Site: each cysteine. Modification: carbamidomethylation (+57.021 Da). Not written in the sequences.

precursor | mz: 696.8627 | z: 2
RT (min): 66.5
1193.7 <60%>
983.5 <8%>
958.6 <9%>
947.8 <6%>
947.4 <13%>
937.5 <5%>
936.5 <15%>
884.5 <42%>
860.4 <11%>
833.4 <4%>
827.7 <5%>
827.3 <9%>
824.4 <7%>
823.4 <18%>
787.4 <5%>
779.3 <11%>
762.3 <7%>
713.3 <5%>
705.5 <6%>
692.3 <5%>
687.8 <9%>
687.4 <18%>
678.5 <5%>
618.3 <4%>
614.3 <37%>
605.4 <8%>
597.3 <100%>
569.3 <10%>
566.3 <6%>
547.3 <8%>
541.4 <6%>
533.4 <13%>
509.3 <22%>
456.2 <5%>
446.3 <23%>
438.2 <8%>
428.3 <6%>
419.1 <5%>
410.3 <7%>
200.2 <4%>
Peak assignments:
446.3	y4
533.4	y5 +S
827.3	y7 +MY
884.5	y8 +G
983.5	y9 +V
1193.7	y11 +PL
597.3	y11 2+
200.2	b2 +AQ
410.3	b4 +PL
509.3	b5 +V
566.3	b6 +G
860.4	b8 +MY
947.4	b9 +S
428.3	y4-H2O
678.5	y6-H2O
687.8	p-H2O 2+
Candidate peptides: {"AQPLVGMYSPTTK": "good, 90%"}
Precursor mass error: -0.7 ppm
Bonds covered: 6 of 12
Observed mass: 1391.711 Da

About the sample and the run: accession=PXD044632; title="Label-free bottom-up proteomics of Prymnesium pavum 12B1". Material from Prymnesium parvum was analysed. Cleaved with trypsin. Spectra were acquired by CID fragmentation; the instrument was Orbitrap Fusion. The fragment scans are low resolution (about ±0.5 m/z).